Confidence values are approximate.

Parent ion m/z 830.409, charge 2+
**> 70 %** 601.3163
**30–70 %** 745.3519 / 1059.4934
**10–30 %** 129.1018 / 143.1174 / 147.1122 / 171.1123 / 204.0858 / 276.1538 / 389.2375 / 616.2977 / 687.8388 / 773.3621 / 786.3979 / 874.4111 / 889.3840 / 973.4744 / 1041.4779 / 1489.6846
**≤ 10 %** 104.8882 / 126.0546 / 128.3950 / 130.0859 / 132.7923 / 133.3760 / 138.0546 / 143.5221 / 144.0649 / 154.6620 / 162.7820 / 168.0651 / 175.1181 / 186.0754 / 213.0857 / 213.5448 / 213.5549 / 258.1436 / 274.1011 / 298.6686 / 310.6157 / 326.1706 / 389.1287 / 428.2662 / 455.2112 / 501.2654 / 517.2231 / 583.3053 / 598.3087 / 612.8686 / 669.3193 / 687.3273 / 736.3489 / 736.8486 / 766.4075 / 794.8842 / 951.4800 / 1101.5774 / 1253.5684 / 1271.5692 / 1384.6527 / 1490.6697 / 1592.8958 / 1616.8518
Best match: AVN[Deamidated]GTDKVTGDPDLEK
Confidence in the match: 99%
PTMs: deamidation on N3
Theoretical neutral mass: 1658.7999 Da
Intensity explained: 70%
Backbone bonds with an ion: 11 of 15
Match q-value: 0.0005
Organism: Stylophora pistillata
Peak labels:
147.1122  y1 +K
276.1538  y2 +E
389.2375  y3 +L
601.3163  y5 +PD
773.3621  y7 +GD
874.4111  y8 +T
973.4744  y9 +V
1101.5774  y10 +K
687.8388  y13 2+ +GTD
1489.6846  y14 +N[Deamidated]
745.3519  y14 2+
794.8842  y15 2+ +V
171.1123  b2 +AV
687.3273  b7
786.3979  b8 +V
1059.4934  b11 +TGD
1271.5692  b13 +PD
1384.6527  b14 +L
129.1018  y1-H2O
130.0859  y1-NH3
583.3053  y5-H2O
736.3489  y14-H2O 2+
669.3193  b7-H2O
1041.4779  b11-H2O
1253.5684  b13-H2O
143.1174  a2
258.1436  a3
213.0857  internal-DP
274.1011  internal-N[Deamidated]GT
326.1706  internal-PDL
389.1287  internal-N[Deamidated]GTD
455.2112  internal-PDLE
736.8486  y14-H2O 2+ M+1

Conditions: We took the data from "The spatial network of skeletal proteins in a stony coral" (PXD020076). Sampled organism(s): Stylophora pistillata. The study maps spatial protein–protein interactions among the organic matrix proteins embedded in the skeleton of the stony coral Stylophora pistillata. Cleaned, powdered skeleton was chemically cross-linked with BS3, then decalcified in EDTA, giving EDTA-soluble and EDTA-insoluble protein fractions. Cross-linked peptides were identified by tandem mass spectrometry to build interaction networks. Recorded for this sample: material: skeleton (cleaned skeletal powder); treatment: BS3 cross-linking; extract: EDTA-insoluble skeletal organic matrix. Cleaved with trypsin. Spectra were acquired on Q Exactive HF.